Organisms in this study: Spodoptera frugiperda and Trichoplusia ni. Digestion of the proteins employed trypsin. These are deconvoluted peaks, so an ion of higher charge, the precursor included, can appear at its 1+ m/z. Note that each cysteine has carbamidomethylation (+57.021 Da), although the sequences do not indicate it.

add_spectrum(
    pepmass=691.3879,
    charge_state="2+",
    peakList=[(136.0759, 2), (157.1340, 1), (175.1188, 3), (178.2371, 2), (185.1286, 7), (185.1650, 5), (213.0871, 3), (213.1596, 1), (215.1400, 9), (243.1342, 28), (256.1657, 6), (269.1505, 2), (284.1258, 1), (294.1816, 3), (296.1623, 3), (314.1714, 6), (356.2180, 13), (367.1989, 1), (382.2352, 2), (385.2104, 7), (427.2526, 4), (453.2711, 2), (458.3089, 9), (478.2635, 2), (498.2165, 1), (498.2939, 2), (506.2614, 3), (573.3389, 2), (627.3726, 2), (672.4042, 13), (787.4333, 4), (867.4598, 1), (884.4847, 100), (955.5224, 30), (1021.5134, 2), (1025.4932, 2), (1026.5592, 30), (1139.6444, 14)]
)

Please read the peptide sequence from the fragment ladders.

From precursor m/z 691.3879 and charge 2+, the neutral mass comes to 1380.761 Da.

y series, C-terminal residue first, counted from water plus a proton (19.018):
y1 175.1188: +156.1010 = R
y? 458.3089: +283.1901 = a gap (residues unknown)
y? 573.3389: +115.0300 = D
y? 672.4042: +99.0653 = V
y? 787.4333: +115.0291 = D
y? 884.4847: +97.0514 = P
y? 955.5224: +71.0377 = A
y? 1026.5592: +71.0368 = A
y? 1139.6444: +113.0852 = L/I
From the end of the y ladder to the whole peptide (MH+): 242.12 = possibly E + L/I, or K + N

b series, reading in from the N-terminus, initial value a proton (1.007):
b2 243.1342: +242.1269 = possibly E + L/I, or K + N
b3 356.2180: +113.0838 = L/I
b4 427.2526: +71.0346 = A
b5 498.2939: +71.0413 = A

That gives <gap 242.1269>LAAPDVD<gap 283.1901>R; these steps do not settle the rest. L = Leu or Ile.

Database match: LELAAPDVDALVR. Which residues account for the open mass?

242.1269 Da is LE, whose residues add up to 242.127.
283.1901 Da is ALV, whose residues add up to 283.190.
Total: 1380.761 Da calculated, 1380.761 Da from the precursor.

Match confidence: high
Ions assigned:
| m/z | ion |
|---|---|
| 175.1188 | y1+ |
| 458.3089 | y4+ |
| 573.3389 | y5+ |
| 672.4042 | y6+ |
| 787.4333 | y7+ |
| 884.4847 | y8+ |
| 955.5224 | y9+ |
| 478.2635 | y9++ |
| 1026.5592 | y10+ |
| 1139.6444 | y11+ |
| 243.1342 | b2+ |
| 356.2180 | b3+ |
| 427.2526 | b4+ |
| 498.2939 | b5+ |
| 385.2104 | y7-H2O++ |
| 867.4598 | y8-NH3+ |
| 215.1400 | a2+ |
| 157.1340 | internal LA-CO |
| 185.1286 | internal LA |
| 185.1650 | internal LV-CO |
| 213.0871 | internal PD |
| 213.1596 | internal LV |
| 256.1657 | internal LAA |
| 284.1258 | internal APD |
| 296.1623 | internal ELA-H2O |
| 314.1714 | internal ELA |
| 498.2165 | internal PDVDA |